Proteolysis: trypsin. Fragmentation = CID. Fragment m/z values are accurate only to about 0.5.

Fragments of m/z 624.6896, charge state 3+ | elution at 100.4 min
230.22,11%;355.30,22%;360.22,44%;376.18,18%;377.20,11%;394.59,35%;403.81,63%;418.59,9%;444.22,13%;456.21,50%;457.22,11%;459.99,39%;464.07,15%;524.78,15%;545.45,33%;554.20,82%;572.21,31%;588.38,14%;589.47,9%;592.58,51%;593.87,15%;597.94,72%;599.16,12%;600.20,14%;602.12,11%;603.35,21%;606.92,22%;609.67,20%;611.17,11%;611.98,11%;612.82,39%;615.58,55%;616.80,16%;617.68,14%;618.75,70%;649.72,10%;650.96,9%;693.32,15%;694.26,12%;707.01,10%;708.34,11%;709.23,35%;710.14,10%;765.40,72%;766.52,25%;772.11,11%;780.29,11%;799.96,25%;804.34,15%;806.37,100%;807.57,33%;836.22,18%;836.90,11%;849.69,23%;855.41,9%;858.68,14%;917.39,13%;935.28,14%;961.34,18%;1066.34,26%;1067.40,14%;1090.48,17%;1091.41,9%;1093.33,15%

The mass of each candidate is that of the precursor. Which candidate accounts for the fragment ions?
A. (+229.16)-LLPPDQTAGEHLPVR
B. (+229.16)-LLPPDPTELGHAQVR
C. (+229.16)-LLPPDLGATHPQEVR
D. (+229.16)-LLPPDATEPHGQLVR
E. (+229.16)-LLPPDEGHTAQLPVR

Answer: D

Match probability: 0.99
Ions assigned: 572.21 (y(5)); 709.23 (y(6)); 355.30 (y(6)++); 806.37 (y(7)); 403.81 (y(7)++); 456.21 (b(2)); 799.96 (b(13)++); 849.69 (b(14)++); 917.39 (y(8)-H2O); 1090.48 (y(10)-NH3); 524.78 (b(8)-H2O++); 554.20 (y(10)++ or y(5)-H2O); 765.40 (b(5) or y(14)++); 618.75 (precursor-H2O+++); 457.22 (b(2) M+1); 710.14 (y(6) M+1); 807.57 (y(7) M+1); 1091.41 (y(10)-NH3 M+1)